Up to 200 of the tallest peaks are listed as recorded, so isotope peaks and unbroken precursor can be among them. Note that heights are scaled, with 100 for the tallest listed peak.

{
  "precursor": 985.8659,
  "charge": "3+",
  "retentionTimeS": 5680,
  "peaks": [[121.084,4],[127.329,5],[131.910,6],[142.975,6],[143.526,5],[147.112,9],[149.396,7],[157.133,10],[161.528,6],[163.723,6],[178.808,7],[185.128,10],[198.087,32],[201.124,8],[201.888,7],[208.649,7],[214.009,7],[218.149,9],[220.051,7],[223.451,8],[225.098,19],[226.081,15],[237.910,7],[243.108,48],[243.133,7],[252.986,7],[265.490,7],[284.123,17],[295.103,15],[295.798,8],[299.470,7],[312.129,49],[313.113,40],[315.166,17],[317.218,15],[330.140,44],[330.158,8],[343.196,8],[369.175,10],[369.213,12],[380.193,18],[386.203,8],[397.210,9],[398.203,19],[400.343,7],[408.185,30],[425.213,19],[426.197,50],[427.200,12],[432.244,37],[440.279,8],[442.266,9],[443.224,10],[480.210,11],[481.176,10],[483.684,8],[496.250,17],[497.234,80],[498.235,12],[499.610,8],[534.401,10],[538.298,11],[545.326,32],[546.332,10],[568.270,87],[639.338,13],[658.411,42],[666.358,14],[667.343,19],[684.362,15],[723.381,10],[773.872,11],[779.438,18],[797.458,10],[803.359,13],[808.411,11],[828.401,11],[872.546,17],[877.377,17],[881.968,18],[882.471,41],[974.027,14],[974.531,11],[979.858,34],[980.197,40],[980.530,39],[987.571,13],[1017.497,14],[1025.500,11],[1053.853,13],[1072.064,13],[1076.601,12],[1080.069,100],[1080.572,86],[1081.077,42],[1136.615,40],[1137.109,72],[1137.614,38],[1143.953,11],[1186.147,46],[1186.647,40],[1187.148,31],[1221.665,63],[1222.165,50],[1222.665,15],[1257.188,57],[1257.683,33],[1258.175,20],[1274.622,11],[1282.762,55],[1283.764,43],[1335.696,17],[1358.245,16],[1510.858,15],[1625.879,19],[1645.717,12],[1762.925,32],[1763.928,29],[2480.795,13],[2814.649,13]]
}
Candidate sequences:
  QNSLAAVIPDAIHDNNPVVDTILLDVAK (confidence 99%)
Chemical formula: C130H215N35O43
Calculated mass: 2954.5713 Da
Precursor mass error: +1.5 ppm
Intensity explained: 76%
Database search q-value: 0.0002
Source protein: Ion-translocating oxidoreductase complex subunit G (rnfG, A0A2K8UFE3)
Measured neutral mass: 2954.576 Da
Order not fixed by the main ion series: Q1-N2, P9-D10, A11-I12, P17-V19, T21-I22
Marked peaks: y20++ at 1080.069, b6-NH3 at 568.270, y20++ isotope at 1080.572, b5-NH3 at 497.234, y21++ isotope at 1137.109, y23++ at 1221.665, y24++ at 1257.188, y12 at 1282.762, y23++ isotope at 1222.165, b4-NH3 at 426.197, b3-H2O at 312.129, b2 at 243.108, y22++ at 1186.147, b3 at 330.140, y12 isotope at 1283.764, y6 at 658.411, y20++ 2nd isotope at 1081.077, y22++ isotope at 1186.647, precursor-H2O+++ isotope at 980.197, b3-NH3 at 313.113, y21++ at 1136.615, precursor-H2O+++ 2nd isotope at 980.530, y21++ 2nd isotope at 1137.614, y4 at 432.244, precursor-H2O+++ at 979.858, y24++ isotope at 1257.683, y16 at 1762.925, y5 at 545.326, y22++ 2nd isotope at 1187.148, y16 isotope at 1763.928, y24++ 2nd isotope at 1258.175, b7-NH3 at 667.343, b4-H2O at 425.213, y15 at 1625.879, b2-H2O at 225.098, y16++ at 881.968, b8-H2O at 779.438, PDA internal at 284.123, y8 at 872.546, NSL internal at 315.166, b5-H2O at 496.250, y14 at 1510.858, b7 at 684.362, y3 at 317.218, b2-NH3 at 226.081, y23++ 2nd isotope at 1222.665, y18++ at 974.027, b7-H2O at 666.358, y9 at 987.571, b4-NH3 isotope at 427.200, b5-NH3 isotope at 498.235, y18++ isotope at 974.531, b16-H2O++ at 828.401, b8 at 797.458, HDNN internal at 481.176, LA internal at 185.128, b4 at 443.224, y5 isotope at 546.332, b14++ at 723.381, LA-CO internal at 157.133, y2 at 218.149, IPDA internal at 397.210, y1 at 147.112, SLAA internal at 343.196, NSLA internal at 386.203, y2-NH3 at 201.124

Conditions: The sample was obtained from Candidatus Thiodictyon syntrophicum str. Cad16. Recorded for this sample: strain: Cad16T; genome: GCA_002813775.1; material: cells from in situ dialysis bag culture; medium: autotrophic Pfennig's medium II; setting: Lake Cadagno chemocline, in situ. Proteolysis: trypsin. Peptides were fragmented with HCD and the spectra were recorded on Q Exactive.